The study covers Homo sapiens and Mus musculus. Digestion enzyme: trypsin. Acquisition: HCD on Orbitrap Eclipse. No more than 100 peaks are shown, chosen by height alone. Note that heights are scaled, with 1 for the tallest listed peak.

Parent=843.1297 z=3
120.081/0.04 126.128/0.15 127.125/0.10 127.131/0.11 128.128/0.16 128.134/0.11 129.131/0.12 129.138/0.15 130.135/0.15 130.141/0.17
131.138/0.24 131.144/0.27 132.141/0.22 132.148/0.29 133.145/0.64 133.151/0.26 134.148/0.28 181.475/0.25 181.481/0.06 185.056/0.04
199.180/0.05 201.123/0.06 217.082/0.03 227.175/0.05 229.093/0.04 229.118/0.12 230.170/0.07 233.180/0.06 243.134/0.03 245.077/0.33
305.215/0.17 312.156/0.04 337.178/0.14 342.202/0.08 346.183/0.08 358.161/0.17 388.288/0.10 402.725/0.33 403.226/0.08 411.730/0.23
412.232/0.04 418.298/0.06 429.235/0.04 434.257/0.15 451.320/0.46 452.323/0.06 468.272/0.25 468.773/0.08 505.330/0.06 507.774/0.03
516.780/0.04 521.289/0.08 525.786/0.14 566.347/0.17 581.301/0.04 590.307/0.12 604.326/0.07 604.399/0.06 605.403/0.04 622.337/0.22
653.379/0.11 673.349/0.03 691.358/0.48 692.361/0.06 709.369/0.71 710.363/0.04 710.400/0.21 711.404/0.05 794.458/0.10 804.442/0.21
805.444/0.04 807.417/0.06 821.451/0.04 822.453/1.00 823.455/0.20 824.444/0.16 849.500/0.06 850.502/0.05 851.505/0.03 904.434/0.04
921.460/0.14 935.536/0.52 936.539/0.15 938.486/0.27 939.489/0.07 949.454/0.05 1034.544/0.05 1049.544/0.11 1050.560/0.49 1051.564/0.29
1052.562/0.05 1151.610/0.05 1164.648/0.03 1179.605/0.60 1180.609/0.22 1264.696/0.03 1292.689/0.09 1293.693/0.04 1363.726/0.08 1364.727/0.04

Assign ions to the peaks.
* 822.453 = b5
* 709.369 = b4
* 133.145 = tag reporter
* 1179.605 = b8
* 935.536 = b6
* 1050.560 = b7
* 691.358 = b4-18
* 451.320 = y1
* 245.077 = int. DE
* 132.148 = tag reporter
* 1051.564 = b7 iso1
* 134.148 = tag reporter
* 131.144 = tag reporter
* 938.486 = y6
* 133.151 = tag reporter
* 131.138 = tag reporter
* 1180.609 = b8 iso1
* 622.337 = b3
* 132.141 = tag reporter
* 710.400 = y4
* 804.442 = b5-18
* 823.455 = b5 iso1
* 566.347 = y2
* 130.141 = tag reporter
* 305.215 = cleaved tag
* 358.161 = int. LDE
* 824.444 = y5
* 128.128 = tag reporter
* 936.539 = b6 iso1
* 434.257 = b1
* 130.135 = tag reporter
* 126.128 = tag reporter
* 129.138 = tag reporter
* 921.460 = y6-17
* 229.118 = int. LD
* 129.131 = tag reporter
* 128.134 = tag reporter
* 653.379 = y3
* 127.131 = tag reporter
* 127.125 = tag reporter
* 794.458 = a5
* 1292.689 = b9
* 1363.726 = b10
* 521.289 = b2
* 342.202 = int. LLD
* 939.489 = y6 iso1
* 604.326 = b3-18
* 692.361 = b4-18 iso1
* 452.323 = y1 iso1
* 201.123 = int. SL
* 807.417 = y5-17
* 199.180 = int. LL-28
* 1034.544 = y7-17
* 1151.610 = a8
* 1052.562 = b7 iso2
* 711.404 = y4 iso1
* 227.175 = int. LL
* 429.235 = int. SLLD
* 1364.727 = b10 iso1
* 1293.693 = b9 iso1
* 229.093 = int. NN
* 805.444 = b5-18 iso1
* 1164.648 = y8
* 243.134 = int. EL
* 217.082 = int. DE-28
* 1264.696 = a9

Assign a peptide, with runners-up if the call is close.
[TMTpro]-ESTSLLDELALINNGSDK[TMTpro]
How sure: high

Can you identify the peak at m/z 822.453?
The m/z 822.453 peak is b5, meaning the first 5 residues (ESTSL), charge 1+.